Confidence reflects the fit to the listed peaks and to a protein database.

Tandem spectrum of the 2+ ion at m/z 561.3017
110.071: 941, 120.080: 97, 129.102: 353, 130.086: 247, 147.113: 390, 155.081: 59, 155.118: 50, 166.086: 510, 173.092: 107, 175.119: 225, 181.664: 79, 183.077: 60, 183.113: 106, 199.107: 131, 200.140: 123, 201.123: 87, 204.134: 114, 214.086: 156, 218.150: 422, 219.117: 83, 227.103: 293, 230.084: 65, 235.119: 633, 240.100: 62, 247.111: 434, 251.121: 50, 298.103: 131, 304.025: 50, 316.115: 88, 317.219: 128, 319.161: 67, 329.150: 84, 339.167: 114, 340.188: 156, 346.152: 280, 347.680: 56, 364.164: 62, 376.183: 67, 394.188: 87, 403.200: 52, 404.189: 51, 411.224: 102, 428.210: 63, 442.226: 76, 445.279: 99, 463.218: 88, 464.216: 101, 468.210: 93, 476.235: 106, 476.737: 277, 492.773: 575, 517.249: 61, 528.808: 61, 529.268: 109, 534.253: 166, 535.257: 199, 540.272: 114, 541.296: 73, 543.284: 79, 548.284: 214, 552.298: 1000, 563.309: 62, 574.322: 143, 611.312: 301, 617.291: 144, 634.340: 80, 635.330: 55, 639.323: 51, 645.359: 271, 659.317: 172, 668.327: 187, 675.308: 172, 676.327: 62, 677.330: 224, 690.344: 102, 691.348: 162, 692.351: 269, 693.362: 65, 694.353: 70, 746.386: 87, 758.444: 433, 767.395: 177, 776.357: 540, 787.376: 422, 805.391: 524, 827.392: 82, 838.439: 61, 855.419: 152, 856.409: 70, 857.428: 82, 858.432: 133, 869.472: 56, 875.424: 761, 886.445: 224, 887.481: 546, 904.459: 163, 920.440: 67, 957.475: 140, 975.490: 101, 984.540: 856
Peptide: HPELAEQVAK - 0.99
Modifications: none
Calculated mass: 1120.5877 Da
Precursor mass error: +1.0 ppm
Matched intensity: 58%
Backbone bonds with an ion: 9 of 9
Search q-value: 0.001
Specificity: one end was not made by the enzyme
Order not fixed by the main ion series: none
Assigned peaks: 110.071 H immonium, 129.102 y1-H2O, 130.086 y1-NH3, 147.113 y1, 199.107 int(PE-CO), 200.140 y2-H2O, 201.123 y2-NH3, 218.150 y2, 227.103 int(PE), 235.119 b2, 317.219 y3, 329.150 int(AEQ), 339.167 b6^2, 340.188 int(PEL), 346.152 b3-H2O, 364.164 b3, 394.188 b7-H2O^2, 403.200 b7^2, 411.224 int(PELA), 445.279 y4, 492.773 y9^2, 540.272 int(PELAE), 548.284 b5, 552.298 precursor-H2O^2, 574.322 y5, 645.359 y6, 659.317 b6-H2O, 668.327 int(PELAEQ), 677.330 b6, 758.444 y7, 787.376 b7-H2O, 805.391 b7, 869.472 y8-H2O, 886.445 b8-H2O, 887.481 y8, 904.459 b8, 957.475 b9-H2O, 975.490 b9, 984.540 y9

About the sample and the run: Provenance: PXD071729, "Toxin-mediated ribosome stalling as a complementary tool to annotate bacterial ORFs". The sample was prepared from Mycobacterium tuberculosis H37Rv. Proteins were subjected to digestion with trypsin. Instrument: Orbitrap Eclipse.